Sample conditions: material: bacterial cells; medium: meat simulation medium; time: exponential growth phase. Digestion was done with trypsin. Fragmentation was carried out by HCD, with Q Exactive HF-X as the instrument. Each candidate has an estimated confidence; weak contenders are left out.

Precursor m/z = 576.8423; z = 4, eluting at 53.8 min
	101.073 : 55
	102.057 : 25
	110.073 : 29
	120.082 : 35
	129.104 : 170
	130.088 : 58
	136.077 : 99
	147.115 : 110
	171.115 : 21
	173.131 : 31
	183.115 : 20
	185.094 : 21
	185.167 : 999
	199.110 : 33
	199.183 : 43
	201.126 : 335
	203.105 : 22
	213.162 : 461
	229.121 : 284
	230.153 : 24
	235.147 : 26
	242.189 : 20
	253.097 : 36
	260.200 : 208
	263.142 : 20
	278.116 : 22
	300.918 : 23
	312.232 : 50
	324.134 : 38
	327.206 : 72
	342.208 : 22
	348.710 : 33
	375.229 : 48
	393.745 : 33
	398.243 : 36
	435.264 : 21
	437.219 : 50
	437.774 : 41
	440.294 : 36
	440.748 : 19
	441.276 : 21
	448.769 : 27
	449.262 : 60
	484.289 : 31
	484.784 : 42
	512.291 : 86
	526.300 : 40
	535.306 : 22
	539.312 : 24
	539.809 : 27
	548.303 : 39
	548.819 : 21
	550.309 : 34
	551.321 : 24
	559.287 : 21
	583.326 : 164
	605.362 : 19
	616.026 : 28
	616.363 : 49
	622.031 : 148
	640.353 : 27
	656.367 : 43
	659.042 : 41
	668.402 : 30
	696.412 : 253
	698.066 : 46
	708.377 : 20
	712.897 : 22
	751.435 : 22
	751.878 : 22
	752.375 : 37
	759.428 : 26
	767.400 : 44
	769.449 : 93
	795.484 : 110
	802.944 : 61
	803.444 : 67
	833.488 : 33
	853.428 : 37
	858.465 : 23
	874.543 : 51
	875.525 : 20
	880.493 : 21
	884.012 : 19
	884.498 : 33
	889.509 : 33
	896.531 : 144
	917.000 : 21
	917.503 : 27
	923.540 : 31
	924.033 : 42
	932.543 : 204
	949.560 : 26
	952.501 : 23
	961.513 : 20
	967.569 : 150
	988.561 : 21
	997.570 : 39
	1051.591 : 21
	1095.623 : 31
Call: VIVEPTKLTDLQATVLAHDIK (99%)
Modifications: none
Theoretical neutral mass: 2303.3100 Da
Matched intensity: 77%
Backbone bonds with an ion: 18 of 20
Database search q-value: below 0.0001
Order taken from the database: V1-I2, T9-D10
Ion assignments: 101.07 imm(Q), 102.06 imm(E), 110.07 imm(H), 129.10 y1-H2O, 130.09 y1-NH3, 147.12 y1, 171.12 int. PT-CO, 173.13 int. TV-CO, 183.12 int. TV-H2O, 185.17 a2, 199.11 int. PT, 201.13 int. TV, 213.16 b2, 229.12 int. VE, 230.15 int. TK, 242.19 y2-H2O, 253.10 int. HD, 260.20 y2, 312.23 b3, 324.13 int. AHD, 327.21 int. PTK, 342.21 int. IVE, 348.71 y6²⁺, 375.23 y3, 398.24 y7²⁺, 437.22 int. LAHD, 440.29 int. PTKL, 441.28 b4, 448.77 y8²⁺, 484.29 y9²⁺, 512.29 y4, 539.31 y10-H2O²⁺, 539.81 b10-H2O²⁺, 548.82 b10²⁺, 583.33 y5, 605.36 b11²⁺, 622.03 y17³⁺, 656.37 int. PTKLTD, 696.41 y6, 698.07 y19³⁺, 712.90 y13²⁺, 769.45 y14²⁺, 795.48 y7, 833.49 y15²⁺, 884.01 y16²⁺, 896.53 y8, 923.54 y17-H2O²⁺, 924.03 y17-NH3²⁺, 932.54 y17²⁺, 949.56 y9-H2O, 967.57 y9, 988.56 y18-NH3²⁺, 1095.62 y10